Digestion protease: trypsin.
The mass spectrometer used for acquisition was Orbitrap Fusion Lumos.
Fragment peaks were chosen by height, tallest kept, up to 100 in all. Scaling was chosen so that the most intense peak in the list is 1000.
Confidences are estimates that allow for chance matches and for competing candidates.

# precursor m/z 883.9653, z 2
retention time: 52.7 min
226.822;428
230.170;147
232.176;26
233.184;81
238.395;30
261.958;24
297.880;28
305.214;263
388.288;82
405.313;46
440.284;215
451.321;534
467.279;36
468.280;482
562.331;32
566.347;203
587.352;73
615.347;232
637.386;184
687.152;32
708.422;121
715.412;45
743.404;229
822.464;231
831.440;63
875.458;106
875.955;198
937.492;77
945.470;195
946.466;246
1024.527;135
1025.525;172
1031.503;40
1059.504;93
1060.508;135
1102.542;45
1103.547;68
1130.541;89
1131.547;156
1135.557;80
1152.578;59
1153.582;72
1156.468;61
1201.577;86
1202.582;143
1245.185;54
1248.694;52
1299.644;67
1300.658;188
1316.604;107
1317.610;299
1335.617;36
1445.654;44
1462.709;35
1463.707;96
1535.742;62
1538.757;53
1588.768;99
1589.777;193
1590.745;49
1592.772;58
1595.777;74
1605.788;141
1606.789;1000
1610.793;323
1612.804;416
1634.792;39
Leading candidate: [TMTpro]-YFQSDNAADK[TMTpro]
P(correct): 0.99
Competing matches: n/a
Modifications: a TMTpro tag on the N-terminus and a TMTpro tag on K10
Elemental formula: C66[13C]14H121N15[15N]4O25
Mass error: +1.6 ppm
Backbone bonds with an ion: 9 of 9
Precursor neutral mass: 1765.916 Da
Order not fixed by the main ion series: none
Annotated peaks:
451.321 → y1+
566.347 → y2+
637.386 → y3+
708.422 → y4+
822.464 → y5+
937.492 → y6+
1024.527 → y7+
1152.578 → y8+
1299.644 → y9+
468.280 → b1+
615.347 → b2+
743.404 → b3+
945.470 → b5+
1059.504 → b6+
1130.541 → b7+
1201.577 → b8+
1316.604 → b9+
1135.557 → y8-NH3+
440.284 → a1+
587.352 → a2+
715.412 → a3+
875.458 → prec-NH3++
305.214 → cleaved tag
875.955 → prec-NH3++ iso1
1025.525 → y7+ iso1
1153.582 → y8+ iso1